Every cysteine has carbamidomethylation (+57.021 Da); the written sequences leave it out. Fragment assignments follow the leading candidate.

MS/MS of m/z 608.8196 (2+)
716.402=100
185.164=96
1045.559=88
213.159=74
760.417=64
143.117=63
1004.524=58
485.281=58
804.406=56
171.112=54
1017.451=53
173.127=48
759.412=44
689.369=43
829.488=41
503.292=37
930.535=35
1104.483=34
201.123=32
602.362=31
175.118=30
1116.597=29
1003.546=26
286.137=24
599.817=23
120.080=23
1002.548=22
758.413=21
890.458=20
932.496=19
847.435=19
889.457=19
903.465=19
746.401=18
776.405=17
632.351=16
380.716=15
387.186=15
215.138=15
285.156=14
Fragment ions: b_3 285.156 | y_4-NH3 387.186 | prec-H2O++ 599.817 | y_7 746.401 | y_8 932.496
First choice: QGVWTLQAEGK
Posterior probability: 60%
Runners-up: nothing close
Precursor neutral mass: 1215.625 Da

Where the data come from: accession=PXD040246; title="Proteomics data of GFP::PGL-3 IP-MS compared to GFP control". Sample source (organism): Caenorhabditis elegans. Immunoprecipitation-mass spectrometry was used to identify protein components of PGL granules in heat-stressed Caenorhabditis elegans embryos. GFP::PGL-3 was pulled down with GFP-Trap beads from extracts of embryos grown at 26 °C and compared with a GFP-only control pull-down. The sample: material: embryos; treatment: heat stress (26 °C); extract: GFP-Trap immunoprecipitation. Digestion: trypsin. Measured on Orbitrap Exploris 480 (HCD).